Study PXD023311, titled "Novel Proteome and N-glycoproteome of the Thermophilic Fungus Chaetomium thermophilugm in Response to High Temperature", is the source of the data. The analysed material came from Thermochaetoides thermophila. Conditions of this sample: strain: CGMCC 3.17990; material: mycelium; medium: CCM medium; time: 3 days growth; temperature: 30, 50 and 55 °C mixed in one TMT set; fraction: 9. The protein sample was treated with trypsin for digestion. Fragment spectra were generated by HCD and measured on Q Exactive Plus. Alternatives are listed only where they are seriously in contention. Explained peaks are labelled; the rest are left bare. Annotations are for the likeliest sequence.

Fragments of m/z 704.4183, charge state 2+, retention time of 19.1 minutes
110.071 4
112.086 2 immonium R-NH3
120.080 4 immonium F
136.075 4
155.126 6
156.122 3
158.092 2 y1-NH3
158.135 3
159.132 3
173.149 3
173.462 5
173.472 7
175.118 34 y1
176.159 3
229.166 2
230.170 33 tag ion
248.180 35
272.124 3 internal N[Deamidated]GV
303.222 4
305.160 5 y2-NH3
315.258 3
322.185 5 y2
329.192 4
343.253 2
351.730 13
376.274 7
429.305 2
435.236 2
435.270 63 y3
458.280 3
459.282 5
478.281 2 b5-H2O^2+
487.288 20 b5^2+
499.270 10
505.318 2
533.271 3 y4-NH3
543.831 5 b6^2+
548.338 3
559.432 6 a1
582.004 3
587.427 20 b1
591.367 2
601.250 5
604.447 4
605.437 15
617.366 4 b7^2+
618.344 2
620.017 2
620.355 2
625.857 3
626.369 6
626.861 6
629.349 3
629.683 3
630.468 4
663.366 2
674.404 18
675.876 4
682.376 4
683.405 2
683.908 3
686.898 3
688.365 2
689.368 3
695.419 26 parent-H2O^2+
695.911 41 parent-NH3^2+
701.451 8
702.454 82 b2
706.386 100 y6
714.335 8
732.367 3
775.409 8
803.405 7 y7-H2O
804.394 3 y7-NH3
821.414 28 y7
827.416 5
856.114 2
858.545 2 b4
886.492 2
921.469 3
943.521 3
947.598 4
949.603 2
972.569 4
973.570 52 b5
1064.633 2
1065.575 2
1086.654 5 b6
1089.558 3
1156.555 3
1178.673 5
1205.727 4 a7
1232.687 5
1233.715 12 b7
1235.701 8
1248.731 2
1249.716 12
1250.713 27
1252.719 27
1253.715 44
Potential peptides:
  [TMT6plex]-K[TMT6plex]N[Deamidated]GVDIFR, high, 99%
Intensity explained: 57%
Bond coverage: 6 of 7
Source protein: Pyruvate carboxylase (CTHT_0073000, G0SHQ5)
Position in protein: 680-687